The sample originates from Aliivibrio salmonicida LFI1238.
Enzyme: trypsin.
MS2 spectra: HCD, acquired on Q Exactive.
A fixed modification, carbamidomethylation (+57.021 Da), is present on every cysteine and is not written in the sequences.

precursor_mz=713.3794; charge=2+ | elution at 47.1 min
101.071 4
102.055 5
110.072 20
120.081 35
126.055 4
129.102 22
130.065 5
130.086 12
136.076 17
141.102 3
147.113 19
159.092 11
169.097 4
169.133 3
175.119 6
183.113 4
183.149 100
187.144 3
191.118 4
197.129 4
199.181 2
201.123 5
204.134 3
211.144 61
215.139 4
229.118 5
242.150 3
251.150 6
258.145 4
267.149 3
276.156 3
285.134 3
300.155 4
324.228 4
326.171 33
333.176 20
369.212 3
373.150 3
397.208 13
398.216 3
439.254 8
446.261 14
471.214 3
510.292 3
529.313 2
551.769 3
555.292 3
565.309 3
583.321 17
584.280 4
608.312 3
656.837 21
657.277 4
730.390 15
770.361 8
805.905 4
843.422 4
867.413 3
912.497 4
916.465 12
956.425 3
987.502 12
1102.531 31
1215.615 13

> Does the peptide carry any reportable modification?
Modifications to report: none.

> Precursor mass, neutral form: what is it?
1424.744 Da, where the mass equals 2 times (m/z − 1.00728).

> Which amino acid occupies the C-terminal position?
K = lysine.

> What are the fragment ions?
147.113: y1 +K, 276.156: y2 +E, 333.176: y3 +G, 446.261: y4 +L, 583.321: y5 +H, 730.390: y6 +F, 916.465: y7 +W, 987.502: y8 +A, 1102.531: y9 +D, 551.769: y9(2+), 1215.615: y10 +I, 608.312: y10(2+), 656.837: y11(2+) +P, 211.144: b2 +LP, 324.228: b3 +I, 439.254: b4 +D, 510.292: b5 +A, 129.102: y1-H2O, 130.086: y1-NH3, 258.145: y2-H2O, 565.309: y5-H2O, 183.149: a2, 201.123: internal ID-CO, 229.118: internal ID, 251.150: internal HL, 285.134: internal FH, 300.155: internal IDA, 326.171: internal PID, 373.150: internal DAW, 397.208: internal PIDA, 398.216: internal FHL, 471.214: internal WFH, 102.055: immonium E, 110.072: immonium H, 120.081: immonium F, 159.092: immonium W

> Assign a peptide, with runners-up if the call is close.
LPIDAWFHLGEK, very strong

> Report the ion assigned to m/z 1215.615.
At m/z 1215.615: y10, corresponding to the last 10 residues (IDAWFHLGEK), charge 1+.

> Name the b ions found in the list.
b2, b3, b4 and b5.